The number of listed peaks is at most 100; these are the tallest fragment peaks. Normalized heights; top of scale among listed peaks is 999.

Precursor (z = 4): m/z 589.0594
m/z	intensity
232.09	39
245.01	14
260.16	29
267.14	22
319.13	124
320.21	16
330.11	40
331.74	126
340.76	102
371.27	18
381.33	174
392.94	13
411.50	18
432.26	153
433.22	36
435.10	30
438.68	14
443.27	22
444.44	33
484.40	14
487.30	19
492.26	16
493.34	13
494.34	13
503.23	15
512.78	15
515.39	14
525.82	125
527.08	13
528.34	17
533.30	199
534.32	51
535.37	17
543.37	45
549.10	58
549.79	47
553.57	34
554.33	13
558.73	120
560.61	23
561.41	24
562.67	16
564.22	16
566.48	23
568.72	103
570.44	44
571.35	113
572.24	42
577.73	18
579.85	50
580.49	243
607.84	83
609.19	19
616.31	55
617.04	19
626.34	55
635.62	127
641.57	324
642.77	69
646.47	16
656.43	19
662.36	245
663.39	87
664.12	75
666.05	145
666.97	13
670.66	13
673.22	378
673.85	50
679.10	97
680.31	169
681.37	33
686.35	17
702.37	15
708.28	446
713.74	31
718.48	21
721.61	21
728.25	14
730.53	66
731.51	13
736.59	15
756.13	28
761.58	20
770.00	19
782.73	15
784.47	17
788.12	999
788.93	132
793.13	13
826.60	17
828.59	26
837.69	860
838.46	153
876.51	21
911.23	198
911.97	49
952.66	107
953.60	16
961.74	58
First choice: RELEKPFLM[Oxidation]AVEDVFTISGR
How sure: 99%
Other contenders: none
Chemical formula: C105H169N27O32S; Calculated mass: 2352.2148 Da; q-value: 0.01; Measured neutral mass: 2352.208 Da; Order not fixed by the main ion series: R1-A10, G19-R20
Peak assignments: y2 (232.09); y3 (319.13); y4 (432.26); y5 (533.30); y6 (680.31); y6++ (340.76); b10++ (616.31); b11++ (666.05); b12++ (730.53); b13++ (788.12); b13+++ (525.82); b14++ (837.69); b14+++ (558.73); b15++ (911.23); b16+++ (641.57); b17+++ (679.10); b18+++ (708.28); y8-H2O (876.51); b16-H2O++ (952.66); b3-H2O or y7-H2O++ (381.33); y6-H2O or y12-NH3++ (662.36); y4 13C (433.22); y5 13C (534.32); y6 13C (681.37)

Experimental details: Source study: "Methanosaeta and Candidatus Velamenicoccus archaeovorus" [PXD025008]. Recorded for this sample: run type: fraction series; organism: Methanosaeta and Candidatus Velamenicoccus archaeovorus (enrichment culture); material: cells; medium: methanogenic medium with limonene as carbon source; extract: 10 000 S pellet (10kS cells); fraction: gel slice 02. The proteins underwent trypsin digestion. For these measurements the instrument was LTQ Orbitrap Velos and fragmentation was done by CID. Fragment m/z values are accurate only to about 0.5.